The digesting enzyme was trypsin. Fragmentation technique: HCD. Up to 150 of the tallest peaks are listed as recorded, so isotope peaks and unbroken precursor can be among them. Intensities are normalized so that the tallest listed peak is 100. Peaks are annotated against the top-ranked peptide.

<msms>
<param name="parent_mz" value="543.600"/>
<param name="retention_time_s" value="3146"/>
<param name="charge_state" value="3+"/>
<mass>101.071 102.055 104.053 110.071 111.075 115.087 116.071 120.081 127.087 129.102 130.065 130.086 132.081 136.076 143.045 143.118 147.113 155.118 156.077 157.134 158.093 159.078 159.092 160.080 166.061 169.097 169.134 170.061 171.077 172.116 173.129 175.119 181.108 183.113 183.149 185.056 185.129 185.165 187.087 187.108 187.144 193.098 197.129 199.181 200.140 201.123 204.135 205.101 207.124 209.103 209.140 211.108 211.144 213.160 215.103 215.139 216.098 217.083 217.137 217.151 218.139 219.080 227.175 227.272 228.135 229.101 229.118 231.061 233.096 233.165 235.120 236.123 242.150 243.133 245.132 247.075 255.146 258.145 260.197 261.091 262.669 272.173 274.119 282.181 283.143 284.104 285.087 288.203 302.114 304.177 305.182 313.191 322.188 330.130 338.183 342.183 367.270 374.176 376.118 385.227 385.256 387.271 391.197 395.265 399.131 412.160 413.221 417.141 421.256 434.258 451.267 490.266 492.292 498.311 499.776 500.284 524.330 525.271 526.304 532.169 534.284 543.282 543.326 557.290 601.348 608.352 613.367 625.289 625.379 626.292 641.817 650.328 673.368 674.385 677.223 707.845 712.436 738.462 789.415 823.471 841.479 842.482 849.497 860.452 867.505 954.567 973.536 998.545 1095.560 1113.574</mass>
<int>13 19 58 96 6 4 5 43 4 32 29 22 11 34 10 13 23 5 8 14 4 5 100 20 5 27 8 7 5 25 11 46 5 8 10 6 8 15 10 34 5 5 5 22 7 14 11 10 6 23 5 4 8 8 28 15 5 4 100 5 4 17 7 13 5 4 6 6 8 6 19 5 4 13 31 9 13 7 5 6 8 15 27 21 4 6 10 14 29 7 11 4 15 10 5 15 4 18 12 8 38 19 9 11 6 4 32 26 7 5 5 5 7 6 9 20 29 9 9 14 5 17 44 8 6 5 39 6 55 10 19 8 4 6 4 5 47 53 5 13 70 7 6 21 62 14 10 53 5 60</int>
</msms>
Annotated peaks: 175.119 y1, 288.203 y2, 387.271 y3, 524.330 y4, 262.669 y4++, 625.379 y5, 313.191 y5++, 738.462 y6, 867.505 y7, 434.258 y7++, 998.545 y8, 499.776 y8++, 1113.574 y9, 557.290 y9++, 650.328 y10++, 707.845 y11++, 215.103 b2, 330.130 b3, 158.093 y1-NH3, 608.352 y5-NH3, 849.497 y7-H2O, 1095.560 y9-H2O, 641.817 y10-NH3++, 187.108 a2, 338.183 THV internal, 374.176 MEI internal, 376.118 DME internal, 417.141 DDW internal, 451.267 ITHV internal, 532.169 DDWD internal, 102.055 immonium E, 104.053 immonium M, 110.071 immonium H, 159.092 immonium W, 111.075 immonium H M+1
ID: VDDWDMEITHVIR
Probability: 90%
Elemental formula: C71H109N19O23S; Bond coverage: 11 of 12; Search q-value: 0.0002; Measured neutral mass: 1627.778 Da; Specificity: one end was not made by the enzyme